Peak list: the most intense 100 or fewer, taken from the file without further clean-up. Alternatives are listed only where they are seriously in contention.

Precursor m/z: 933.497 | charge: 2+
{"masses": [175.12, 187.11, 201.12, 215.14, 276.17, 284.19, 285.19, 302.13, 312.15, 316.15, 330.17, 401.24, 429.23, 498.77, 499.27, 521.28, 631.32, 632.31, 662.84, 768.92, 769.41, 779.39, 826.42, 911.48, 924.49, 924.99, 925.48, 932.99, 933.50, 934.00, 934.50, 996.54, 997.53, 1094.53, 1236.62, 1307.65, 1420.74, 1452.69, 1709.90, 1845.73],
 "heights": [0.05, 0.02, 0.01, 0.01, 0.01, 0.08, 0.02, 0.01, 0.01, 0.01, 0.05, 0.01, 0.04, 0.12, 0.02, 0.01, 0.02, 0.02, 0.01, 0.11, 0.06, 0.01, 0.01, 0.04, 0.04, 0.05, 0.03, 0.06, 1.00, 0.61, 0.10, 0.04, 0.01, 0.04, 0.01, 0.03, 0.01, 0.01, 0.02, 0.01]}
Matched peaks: 175.12 -> y(1)+, 201.12 -> int(VT), 215.14 -> b(2)+, 312.15 -> b(3)-H2O+, 316.15 -> int(TDV), 330.17 -> b(3)+, 401.24 -> a(4)+, 429.23 -> b(4)+, 498.77 -> y(8)++, 499.27 -> y(8)++ isotope, 662.84 -> y(11)++, 768.92 -> y(13)++, 769.41 -> y(13)++ isotope, 779.39 -> y(6)-NH3+, 826.42 -> y(14)++, 924.49 -> parent-H2O++, 924.99 -> parent-NH3++, 925.48 -> parent-NH3++ isotope, 933.50 -> parent++, 934.00 -> parent++ isotope, 934.50 -> parent++ 2nd isotope, 996.54 -> y(8)+, 1094.53 -> y(9)-NH3+, 1307.65 -> y(11)-NH3+, 1420.74 -> y(12)-NH3+
Candidate: ITDVLNVDVTGFFNRR (confidence 90%)
Matched intensity: 88% | Backbone bonds with an ion: 6 of 15 | Source protein: TonB family protein (MXAN_0821, Q1DE39) | Species: Myxococcus xanthus | Observed mass: 1864.979 Da | Order not shown by the fragments: I1-T2, N6-D8, V9-R15

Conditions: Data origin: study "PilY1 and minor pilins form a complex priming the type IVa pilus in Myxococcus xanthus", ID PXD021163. The sample derives from Myxococcus xanthus DK 1622. Protein cleavage by trypsin. Source instrument: Q Exactive.